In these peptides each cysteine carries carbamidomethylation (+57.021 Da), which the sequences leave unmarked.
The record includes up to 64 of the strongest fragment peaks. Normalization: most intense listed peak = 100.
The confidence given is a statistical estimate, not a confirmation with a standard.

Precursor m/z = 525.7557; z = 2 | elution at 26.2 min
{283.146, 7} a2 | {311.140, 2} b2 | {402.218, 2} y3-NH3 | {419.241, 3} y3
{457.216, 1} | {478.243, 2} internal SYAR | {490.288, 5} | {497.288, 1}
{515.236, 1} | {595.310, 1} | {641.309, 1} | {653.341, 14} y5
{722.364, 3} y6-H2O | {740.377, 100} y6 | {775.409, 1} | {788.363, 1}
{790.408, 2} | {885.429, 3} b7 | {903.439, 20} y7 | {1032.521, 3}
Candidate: FYSYARPF, probability 0.99
PTMs: none; Chemical formula: C53H67N11O12; Backbone bonds with an ion: 5 of 7; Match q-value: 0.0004; Precursor neutral mass: 1049.497 Da; Specificity: one end was not made by the enzyme; Order not shown by the fragments: Y4-A5, R6-P7

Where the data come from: Taxonomy: Phytophthora nicotianae. Conditions of this sample: material: zoospore flagella membrane fraction; time: zoospore stage; medium: V8 liquid medium, then 2% water agar for 7 days, zoospores released in water; extract: membrane-enriched (Mem-PER), SDS-PAGE gel band in-gel tryptic digest. Digestion was done with trypsin. The mass spectrometer was timsTOF Pro.